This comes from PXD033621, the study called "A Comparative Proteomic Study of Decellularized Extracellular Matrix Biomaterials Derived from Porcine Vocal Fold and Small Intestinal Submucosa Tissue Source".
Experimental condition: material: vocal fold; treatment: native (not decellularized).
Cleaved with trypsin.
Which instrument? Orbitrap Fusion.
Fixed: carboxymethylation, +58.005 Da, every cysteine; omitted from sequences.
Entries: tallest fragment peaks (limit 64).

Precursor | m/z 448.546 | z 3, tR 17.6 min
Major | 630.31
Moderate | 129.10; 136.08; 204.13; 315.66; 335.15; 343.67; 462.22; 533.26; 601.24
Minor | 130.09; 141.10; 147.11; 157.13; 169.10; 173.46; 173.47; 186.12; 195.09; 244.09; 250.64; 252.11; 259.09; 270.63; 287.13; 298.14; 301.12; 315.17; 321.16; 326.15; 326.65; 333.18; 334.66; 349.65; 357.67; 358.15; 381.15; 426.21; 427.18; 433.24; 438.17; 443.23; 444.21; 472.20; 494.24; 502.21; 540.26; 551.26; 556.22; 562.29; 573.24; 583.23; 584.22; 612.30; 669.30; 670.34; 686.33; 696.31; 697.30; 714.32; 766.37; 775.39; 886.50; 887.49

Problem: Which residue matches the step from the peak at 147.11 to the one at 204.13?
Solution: Here the gap is 57.02, a match for glycine (G) with its residue mass of 57.02.

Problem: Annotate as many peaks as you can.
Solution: 129.10 -> y1-H2O | 130.09 -> y1-NH3 | 136.08 -> imm. Y | 141.10 -> internal PA-CO | 147.11 -> y1 | 169.10 -> internal PA | 186.12 -> y2-H2O | 195.09 -> internal GH | 204.13 -> y2 | 244.09 -> internal NE | 252.11 -> internal HN | 259.09 -> internal EE | 298.14 -> internal PAE | 301.12 -> b5²⁺ | 315.17 -> y3-H2O | 315.66 -> y6²⁺ | 333.18 -> y3 | 357.67 -> b6²⁺ | 358.15 -> b3 | 381.15 -> internal HNE | 427.18 -> internal PAEE | 438.17 -> internal GHNE | 444.21 -> y4-H2O | 462.22 -> y4 | 472.20 -> b4 | 494.24 -> internal HNEL | 533.26 -> y5 | 573.24 -> a5 | 583.23 -> b5-H2O | 584.22 -> b5-NH3 | 601.24 -> b5 | 612.30 -> y6-H2O | 630.31 -> y6 | 686.33 -> a6 | 696.31 -> b6-H2O | 697.30 -> b6-NH3 | 714.32 -> b6

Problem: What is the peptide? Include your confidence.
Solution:
1) YGHNELPAEEGK (confidence 0.99)

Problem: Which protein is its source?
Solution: Calcium-transporting ATPase (ATP2A1, A0A8D1AY45), residues 36 to 47 (not unique: other genes encoding it, 3).

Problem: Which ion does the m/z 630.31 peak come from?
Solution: The identity of the m/z 630.31 peak is y6: the last 6 residues (PAEEGK), charge 1+.

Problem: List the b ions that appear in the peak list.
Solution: b3, b4, b5 and b6.

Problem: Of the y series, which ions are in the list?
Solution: y1, y2, y3, y4, y5 and y6.